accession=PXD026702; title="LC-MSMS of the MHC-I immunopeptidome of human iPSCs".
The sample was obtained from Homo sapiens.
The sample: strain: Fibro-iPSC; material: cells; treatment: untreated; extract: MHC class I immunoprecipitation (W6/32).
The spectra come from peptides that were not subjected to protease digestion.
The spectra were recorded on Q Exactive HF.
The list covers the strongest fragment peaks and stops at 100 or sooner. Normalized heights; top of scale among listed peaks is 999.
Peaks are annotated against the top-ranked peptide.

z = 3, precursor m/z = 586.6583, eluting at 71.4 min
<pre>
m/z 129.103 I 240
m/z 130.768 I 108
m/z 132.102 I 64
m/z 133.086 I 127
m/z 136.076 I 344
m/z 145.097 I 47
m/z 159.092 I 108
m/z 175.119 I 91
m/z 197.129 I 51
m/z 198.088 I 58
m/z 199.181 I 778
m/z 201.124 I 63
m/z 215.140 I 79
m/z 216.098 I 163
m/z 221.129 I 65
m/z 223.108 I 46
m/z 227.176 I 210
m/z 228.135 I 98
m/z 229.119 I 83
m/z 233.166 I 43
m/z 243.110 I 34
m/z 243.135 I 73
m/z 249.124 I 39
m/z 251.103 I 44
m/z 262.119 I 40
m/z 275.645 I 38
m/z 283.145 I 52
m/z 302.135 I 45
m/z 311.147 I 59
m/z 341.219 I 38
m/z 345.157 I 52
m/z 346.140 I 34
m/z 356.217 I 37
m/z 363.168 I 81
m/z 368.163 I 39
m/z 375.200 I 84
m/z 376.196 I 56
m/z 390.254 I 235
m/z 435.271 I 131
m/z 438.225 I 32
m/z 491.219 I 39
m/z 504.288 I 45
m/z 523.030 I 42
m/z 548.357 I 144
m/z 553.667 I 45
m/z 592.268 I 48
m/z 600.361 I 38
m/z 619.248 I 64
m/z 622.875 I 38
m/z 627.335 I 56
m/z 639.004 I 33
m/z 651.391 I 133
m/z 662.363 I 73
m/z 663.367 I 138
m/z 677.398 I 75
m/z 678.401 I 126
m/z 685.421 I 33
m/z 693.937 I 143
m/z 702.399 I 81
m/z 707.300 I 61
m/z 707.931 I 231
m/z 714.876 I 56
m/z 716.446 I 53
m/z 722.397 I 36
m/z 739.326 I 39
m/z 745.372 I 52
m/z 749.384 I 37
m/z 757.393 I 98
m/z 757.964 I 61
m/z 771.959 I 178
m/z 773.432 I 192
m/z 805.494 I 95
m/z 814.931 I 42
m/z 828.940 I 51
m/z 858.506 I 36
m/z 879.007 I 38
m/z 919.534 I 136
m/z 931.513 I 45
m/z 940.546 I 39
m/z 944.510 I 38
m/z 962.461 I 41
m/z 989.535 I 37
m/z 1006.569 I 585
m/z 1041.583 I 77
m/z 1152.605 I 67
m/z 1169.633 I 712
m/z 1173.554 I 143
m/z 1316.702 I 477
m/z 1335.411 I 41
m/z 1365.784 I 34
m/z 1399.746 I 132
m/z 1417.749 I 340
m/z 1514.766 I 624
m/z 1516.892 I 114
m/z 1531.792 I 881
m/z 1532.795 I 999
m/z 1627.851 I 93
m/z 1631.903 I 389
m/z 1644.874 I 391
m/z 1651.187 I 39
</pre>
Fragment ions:
m/z 136.076: imm(Y)
m/z 175.119: y_1
m/z 198.088: internal NT-H2O
m/z 199.181: a_2
m/z 215.140: internal EI-CO
m/z 216.098: internal NT
m/z 221.129: internal TF-CO
m/z 223.108: internal YS-CO
m/z 227.176: b_2
m/z 228.135: internal IN
m/z 243.135: internal EI
m/z 249.124: internal TF
m/z 251.103: internal YS
m/z 341.219: b_3
m/z 345.157: internal NTF-H2O
m/z 363.168: internal NTF
m/z 435.271: y_3
m/z 548.357: y_4
m/z 677.398: y_5
m/z 757.393: y_12-H2O 2+
m/z 805.494: y_6
m/z 919.534: y_7
m/z 989.535: y_8-NH3
m/z 1006.569: y_8
m/z 1152.605: y_9-NH3
m/z 1169.633: y_9
m/z 1316.702: y_10
m/z 1399.746: y_11-H2O
m/z 1417.749: y_11
m/z 1514.766: y_12-NH3
m/z 1531.792: y_12
m/z 1532.795: y_12 13C
m/z 1627.851: y_13-NH3
m/z 1644.874: y_13
Likeliest peptide: IINTFYSNKEIFLR (confidence 99%)
Calculated monoisotopic mass: 1756.9512 Da
Intensity explained: 62%
Observed mass: 1756.953 Da
Residues the ladder does not order: F12-L13